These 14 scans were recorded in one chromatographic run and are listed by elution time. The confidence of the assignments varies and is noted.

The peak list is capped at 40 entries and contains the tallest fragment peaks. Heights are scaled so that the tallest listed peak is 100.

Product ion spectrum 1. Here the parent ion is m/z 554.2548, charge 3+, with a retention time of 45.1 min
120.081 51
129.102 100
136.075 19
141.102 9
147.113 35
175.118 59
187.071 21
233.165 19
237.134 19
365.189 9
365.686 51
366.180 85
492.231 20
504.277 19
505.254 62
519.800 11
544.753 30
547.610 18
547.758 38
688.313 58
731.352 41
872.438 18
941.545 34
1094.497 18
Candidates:
1) ADVGSHPEHPEIC[Carbamidomethyl]GR: strong, 90%
Error: +0.1 ppm
Share of listed intensity explained: 48%
Source protein: Isoleucine--tRNA ligase (ileS, Q88Q92)
Residues: 914-928
Assigned peaks: y1 at 175.118 | y4 at 505.254 | y6 at 731.352 | y6++ at 366.180 | y9 at 1094.497 | y9++ at 547.758 | y12++ at 688.313 | y13+++ at 492.231 | b2 at 187.071

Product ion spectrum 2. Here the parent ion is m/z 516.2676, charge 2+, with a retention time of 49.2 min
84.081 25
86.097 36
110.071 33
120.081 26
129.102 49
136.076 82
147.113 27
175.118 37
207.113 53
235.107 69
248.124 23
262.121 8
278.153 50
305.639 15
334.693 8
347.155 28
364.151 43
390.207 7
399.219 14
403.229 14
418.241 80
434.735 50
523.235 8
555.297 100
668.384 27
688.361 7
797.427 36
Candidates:
1) YAELHGVSR: very strong, 99%
Error: +1.0 ppm
Share of listed intensity explained: 76%
Source protein: Purine nucleotidase (yrfG, Q88R75)
Residues: 38-46
Assigned peaks: y1 at 175.118 | y4 at 418.241 | y5 at 555.297 | y5++ at 278.153 | y6 at 668.384 | y6++ at 334.693 | y7 at 797.427 | y7++ at 399.219 | y8++ at 434.735 | b2 at 235.107 | b3 at 364.151 | y7-H2O++ at 390.207 | a2 at 207.113 | imm(L/I) at 86.097 | imm(H) at 110.071 | imm(Y) at 136.076

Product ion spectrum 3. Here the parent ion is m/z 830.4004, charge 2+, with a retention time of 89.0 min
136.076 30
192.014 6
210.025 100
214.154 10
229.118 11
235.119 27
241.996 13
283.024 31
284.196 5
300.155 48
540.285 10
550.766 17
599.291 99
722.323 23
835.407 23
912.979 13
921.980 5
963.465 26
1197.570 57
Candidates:
1) LDAYPHQLSGGMSQR: very strong, 99%
Error: +1.7 ppm
Share of listed intensity explained: 65%
Source protein: ABC-type dipeptide transporter (dppD, Q88PH1)
Residues: 146-160
Assigned peaks: y7 at 722.323 | y8 at 835.407 | y9 at 963.465 | y10++ at 550.766 | y11 at 1197.570 | y11++ at 599.291 | b2 at 229.118 | b3 at 300.155 | internal PH at 235.119 | imm(Y) at 136.076

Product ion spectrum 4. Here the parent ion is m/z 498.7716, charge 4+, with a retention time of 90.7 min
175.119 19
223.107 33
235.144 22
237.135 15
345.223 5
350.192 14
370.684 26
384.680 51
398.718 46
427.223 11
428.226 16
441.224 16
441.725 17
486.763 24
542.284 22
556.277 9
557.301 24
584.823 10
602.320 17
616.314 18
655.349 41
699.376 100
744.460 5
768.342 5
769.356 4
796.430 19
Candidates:
1) GRVDQVKGDQLPPALQDR: strong, 90%
Error: +1.2 ppm
Share of listed intensity explained: 51%
Source protein: FAD dependent oxidoreductase domain-containing protein (PP_4931, Q88D96)
Residues: 123-140
Assigned peaks: y1 at 175.119 | y5 at 602.320 | y6 at 699.376 | y6++ at 350.192 | y7 at 796.430 | y7++ at 398.718 | b4 at 428.226 | b5 at 556.277 | b6 at 655.349 | b10++ at 542.284

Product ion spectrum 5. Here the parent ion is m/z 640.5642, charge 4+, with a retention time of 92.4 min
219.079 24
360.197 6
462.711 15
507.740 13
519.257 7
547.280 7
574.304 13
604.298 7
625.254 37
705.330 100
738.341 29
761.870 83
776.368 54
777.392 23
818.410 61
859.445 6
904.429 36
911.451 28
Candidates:
1) KDEDHLWLISDNPHNKDQQAR: strong, 90%
Error: +0.6 ppm
Share of listed intensity explained: 69%
Source protein: Transcriptional regulator, Cro/CI family (PP_1549, Q88MM2)
Residues: 244-264
Assigned peaks: y7 at 859.445 | y9++ at 547.280 | y10++ at 604.298 | y12++ at 705.330 | y13++ at 761.870 | y14++ at 818.410 | y15++ at 911.451 | b5 at 625.254 | b6 at 738.341 | b7++ at 462.711 | b8++ at 519.257

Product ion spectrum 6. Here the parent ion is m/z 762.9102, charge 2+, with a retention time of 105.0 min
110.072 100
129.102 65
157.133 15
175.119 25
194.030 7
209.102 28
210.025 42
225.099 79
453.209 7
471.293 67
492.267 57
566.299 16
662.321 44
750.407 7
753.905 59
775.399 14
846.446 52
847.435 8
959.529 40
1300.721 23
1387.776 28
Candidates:
1) HSVELIAIGNGTASR: very strong, 99%
Error: +0.2 ppm
Share of listed intensity explained: 60%
Source protein: Transcriptional accessory protein (yhgF, Q88R88)
Residues: 463-477
Assigned peaks: y1 at 175.119 | y7 at 662.321 | y8 at 775.399 | y9 at 846.446 | y10 at 959.529 | y13 at 1300.721 | b2 at 225.099 | b4 at 453.209 | b5 at 566.299 | b7 at 750.407 | precursor-H2O++ at 753.905 | imm(H) at 110.072

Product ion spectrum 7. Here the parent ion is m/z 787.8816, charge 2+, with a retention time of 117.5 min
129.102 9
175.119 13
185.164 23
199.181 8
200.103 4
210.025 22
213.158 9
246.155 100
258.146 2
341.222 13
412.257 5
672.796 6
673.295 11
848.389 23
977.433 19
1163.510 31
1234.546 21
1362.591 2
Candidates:
1) LVQAWESSFGEHGK: strong, 90%
Error: -2.4 ppm
Share of listed intensity explained: 55%
Source protein: Glutamate 5-kinase (proB, Q88Q07)
Residues: 87-100
Assigned peaks: y8 at 848.389 | y9 at 977.433 | y10 at 1163.510 | y11 at 1234.546 | y12 at 1362.591 | b2 at 213.158 | b3 at 341.222 | b4 at 412.257 | y1-H2O at 129.102 | y12-H2O++ at 672.796 | y12-NH3++ at 673.295 | a2 at 185.164 | internal QA at 200.103

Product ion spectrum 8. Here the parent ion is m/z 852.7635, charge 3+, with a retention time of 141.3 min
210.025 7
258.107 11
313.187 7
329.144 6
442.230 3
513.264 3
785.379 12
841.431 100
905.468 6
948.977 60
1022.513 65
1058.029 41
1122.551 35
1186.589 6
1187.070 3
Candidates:
1) AIQEAFSQPGELDIDRVNAQQAR: strong, 90%
Error: -1.6 ppm
Share of listed intensity explained: 94%
Source protein: DNA topoisomerase 1 (topA, Q88KZ9)
Residues: 152-174
Assigned peaks: y15++ at 841.431 | y16++ at 905.468 | y17++ at 948.977 | y18++ at 1022.513 | y19++ at 1058.029 | y20++ at 1122.551 | y21++ at 1186.589 | b3 at 313.187 | b4 at 442.230 | b5 at 513.264 | internal QE at 258.107 | internal QEA at 329.144

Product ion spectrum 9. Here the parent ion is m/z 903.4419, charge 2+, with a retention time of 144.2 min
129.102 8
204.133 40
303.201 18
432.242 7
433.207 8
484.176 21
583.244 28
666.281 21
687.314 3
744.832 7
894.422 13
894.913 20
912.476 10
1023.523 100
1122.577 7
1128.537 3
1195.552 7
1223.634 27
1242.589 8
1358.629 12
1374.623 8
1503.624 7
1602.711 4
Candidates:
1) [Gln->pyro-Glu]-QGSGGNVTVPFKEEAFR: strong, 90%
Error: -2.9 ppm
Share of listed intensity explained: 51%
Source protein: Shikimate dehydrogenase (NADP(+)) (aroE, Q88RQ5)
Residues: 53-69
Assigned peaks: y8 at 1023.523 | y10 at 1223.634 | b6 at 484.176 | b7 at 583.244 | b8-H2O at 666.281

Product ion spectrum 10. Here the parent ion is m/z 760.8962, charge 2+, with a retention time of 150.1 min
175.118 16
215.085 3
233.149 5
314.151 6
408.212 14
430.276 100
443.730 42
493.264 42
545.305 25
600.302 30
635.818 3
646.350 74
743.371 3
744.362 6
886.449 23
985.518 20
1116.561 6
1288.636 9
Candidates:
1) QRPAYQAAVMTALT: strong, 90%
Error: -2.5 ppm
Share of listed intensity explained: 46%
Source protein: Glutathione S-transferase reducing arsenate to arsenite (gstB, Q88LN5)
Residues: 194-207
Assigned peaks: y2 at 233.149 | b7++ at 408.212 | b8 at 886.449 | b8++ at 443.730 | b9 at 985.518 | b9++ at 493.264 | b10 at 1116.561 | b12 at 1288.636 | b11-H2O++ at 600.302 | b12-H2O++ at 635.818

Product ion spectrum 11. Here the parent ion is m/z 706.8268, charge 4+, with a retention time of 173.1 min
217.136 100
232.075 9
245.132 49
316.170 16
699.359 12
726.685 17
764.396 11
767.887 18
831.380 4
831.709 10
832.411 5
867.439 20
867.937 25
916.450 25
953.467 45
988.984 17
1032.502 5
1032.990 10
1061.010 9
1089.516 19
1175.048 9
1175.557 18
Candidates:
1) MLAC[Carbamidomethyl]GNGGSAGDAQHFSSELLNRFER: strong, 90%
Error: -1.3 ppm
Share of listed intensity explained: 91%
Source protein: Phosphoheptose isomerase (gmhA, A5W8R3)
Residues: 46-71
Assigned peaks: y11++ at 699.359 | y12++ at 767.887 | y14++ at 867.439 | y16++ at 953.467 | y17++ at 988.984 | y18++ at 1032.502 | y19++ at 1061.010 | y20++ at 1089.516 | y20+++ at 726.685 | y22++ at 1175.048 | b2 at 245.132 | b3 at 316.170 | y15-NH3++ at 916.450 | a2 at 217.136 | internal AC[Carbamidomethyl] at 232.075 | y14++ 13C at 867.937 | y22++ 13C at 1175.557

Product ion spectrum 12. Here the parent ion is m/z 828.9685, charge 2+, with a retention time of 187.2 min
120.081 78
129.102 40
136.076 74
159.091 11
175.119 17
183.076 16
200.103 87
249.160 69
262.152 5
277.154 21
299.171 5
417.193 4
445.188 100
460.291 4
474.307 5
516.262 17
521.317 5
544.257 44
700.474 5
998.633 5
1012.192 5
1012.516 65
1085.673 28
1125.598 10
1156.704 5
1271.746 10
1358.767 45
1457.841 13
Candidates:
1) AQVSDASAQVLLLVSR: very strong, 99%
Error: +1.1 ppm
Share of listed intensity explained: 31%
Assigned peaks: y1 at 175.119 | y2 at 262.152 | y4 at 474.307 | y6 at 700.474 | y9 at 998.633 | y10 at 1085.673 | y11 at 1156.704 | y12 at 1271.746 | y13 at 1358.767 | y14 at 1457.841 | b2 at 200.103 | b3 at 299.171 | b2-NH3 at 183.076

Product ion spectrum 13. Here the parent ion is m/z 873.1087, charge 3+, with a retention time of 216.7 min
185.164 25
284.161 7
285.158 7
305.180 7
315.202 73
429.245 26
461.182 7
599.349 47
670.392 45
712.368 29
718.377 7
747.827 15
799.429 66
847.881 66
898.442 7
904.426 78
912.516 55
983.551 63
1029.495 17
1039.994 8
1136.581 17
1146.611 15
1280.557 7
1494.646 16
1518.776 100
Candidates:
1) VLDQVDLDMINTNYALEAGLNPAK: strong, 90%
Error: -2.4 ppm
Share of listed intensity explained: 55%
Source protein: NLPA lipoprotein (plpB, Q88CL5)
Residues: 182-205
Assigned peaks: y3 at 315.202 | y4 at 429.245 | y6 at 599.349 | y7 at 670.392 | y8 at 799.429 | y9 at 912.516 | y10 at 983.551 | y11 at 1146.611 | b8 at 898.442 | b9 at 1029.495 | a2 at 185.164 | internal GLN at 285.158

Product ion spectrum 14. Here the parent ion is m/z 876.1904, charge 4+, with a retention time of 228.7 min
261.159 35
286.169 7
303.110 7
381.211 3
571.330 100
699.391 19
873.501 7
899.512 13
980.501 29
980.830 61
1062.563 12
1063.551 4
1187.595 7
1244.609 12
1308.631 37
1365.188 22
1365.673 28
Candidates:
1) FIMGNPLIQDTFNTNRWDYLYSLQPGGGKR: very weak, 30%
2) FIMGNPLLQDTFNTNRWDYLYSLQPGGGKR: very weak, 30%
3) FIMGNPLLQDTFNTNRWDYLYSIQPGGGKR: very weak, 30%
The I/L forms fit the peaks equally well.
Assigned peaks for the first candidate: y6 at 571.330 | y6++ at 286.169 | y7 at 699.391 | y9 at 899.512 | y10 at 1062.563 | y21++ at 1244.609 | y22++ at 1308.631 | y23++ at 1365.188 | y25+++ at 980.501 | b2 at 261.159 | internal MGN at 303.110 | y25+++ 13C at 980.830

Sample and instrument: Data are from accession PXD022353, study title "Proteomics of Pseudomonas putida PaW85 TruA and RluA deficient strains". This sample is of Pseudomonas putida KT2440 origin. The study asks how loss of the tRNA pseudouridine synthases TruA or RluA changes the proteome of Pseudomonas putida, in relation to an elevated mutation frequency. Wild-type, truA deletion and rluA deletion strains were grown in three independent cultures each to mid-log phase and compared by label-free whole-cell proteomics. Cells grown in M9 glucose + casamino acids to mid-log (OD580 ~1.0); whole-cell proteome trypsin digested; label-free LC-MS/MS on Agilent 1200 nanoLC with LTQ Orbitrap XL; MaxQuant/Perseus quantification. Conditions of this sample: strain: PaW85 (KT2440 isogenic); material: whole cells; genotype: wild type; medium: M9 glucose + casamino acids; time: mid-log phase. Proteins were digested with trypsin. Instrument | LTQ Orbitrap XL.